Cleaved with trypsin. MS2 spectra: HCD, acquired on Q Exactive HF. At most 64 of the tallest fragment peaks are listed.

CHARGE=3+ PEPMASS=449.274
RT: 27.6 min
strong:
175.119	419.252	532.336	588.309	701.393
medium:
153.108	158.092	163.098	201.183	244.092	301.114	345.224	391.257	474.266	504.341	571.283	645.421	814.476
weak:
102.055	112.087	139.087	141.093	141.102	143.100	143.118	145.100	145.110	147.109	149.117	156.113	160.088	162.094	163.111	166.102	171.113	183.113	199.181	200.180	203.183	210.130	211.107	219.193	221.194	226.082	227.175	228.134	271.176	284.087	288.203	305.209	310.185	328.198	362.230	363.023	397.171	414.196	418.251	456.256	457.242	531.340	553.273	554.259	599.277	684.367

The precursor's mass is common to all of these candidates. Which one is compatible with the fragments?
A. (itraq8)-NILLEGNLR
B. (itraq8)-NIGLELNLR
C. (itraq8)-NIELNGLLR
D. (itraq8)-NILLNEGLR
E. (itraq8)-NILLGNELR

D. The counts of b and y ions that match are 8 for A, 5 for B, 5 for C, 10 for D and 8 for E.

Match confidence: 99%
Interpreted peaks: 419.25 (b1); 532.34 (b2); 701.39 (y6); 588.31 (y5); 175.12 (y1); 504.34 (a2); 345.22 (y3); 158.09 (y1-NH3); 645.42 (b3); 571.28 (y5-NH3); 244.09 (NE internal); 474.27 (y4); 391.26 (a1); 301.11 (NEG internal); 814.48 (y7); 228.13 (LN internal); 328.20 (y3-NH3); 199.18 (IL-CO internal); 684.37 (y6-NH3); 271.18 (y2-NH3); 143.12 (GL-CO internal); 171.11 (GL internal); 112.09 (immonium R-NH3); 456.26 (y4-H2O); 226.08 (NE-H2O internal); 457.24 (y4-NH3); 102.06 (immonium E); 288.20 (y2); 414.20 (LNEG internal); 227.18 (IL internal)